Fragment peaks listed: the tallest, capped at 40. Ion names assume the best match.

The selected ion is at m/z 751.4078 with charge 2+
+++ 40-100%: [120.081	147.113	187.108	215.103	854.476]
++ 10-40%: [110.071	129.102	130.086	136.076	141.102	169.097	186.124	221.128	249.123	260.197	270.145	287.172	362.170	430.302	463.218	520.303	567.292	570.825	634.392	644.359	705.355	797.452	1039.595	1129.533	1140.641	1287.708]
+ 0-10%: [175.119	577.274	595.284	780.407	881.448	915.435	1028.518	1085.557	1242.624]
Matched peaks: y1 (147.113) | y2 (260.197) | y4 (430.302) | y6 (634.392) | y7 (797.452) | y8 (854.476) | y9 (1039.595) | y9++ (520.303) | y10 (1140.641) | y10++ (570.825) | y11 (1287.708) | y11++ (644.359) | b2 (215.103) | b3 (362.170) | b4 (463.218) | b6 (705.355) | b10 (1129.533) | b11 (1242.624) | y1-H2O (129.102) | y1-NH3 (130.086) | a2 (187.108) | FT-CO internal (221.128) | FT internal (249.123) | TK(+57.02) internal (287.172) | immonium F (120.081) | immonium Y (136.076)
Likeliest peptide: DVFTK(+57.02)GYGFGLIK (90%)
Molecular formula: C72H108N16O19
Precursor mass error: +2.3 ppm
Backbone bonds with an ion: 10 of 12
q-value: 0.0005
Protein match: Non-selective voltage-gated ion channel VDAC1 (Vdac1, Q60932)
Residues: 29-41
Observed mass: 1500.801 Da
Residues whose order the peaks leave open: D1-V2, G8-F9

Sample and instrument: The sample was sourced from Mus musculus. Sample details: genotype: wild type. Digestion protease: trypsin. MS/MS on Q Exactive Plus, fragmentation by HCD.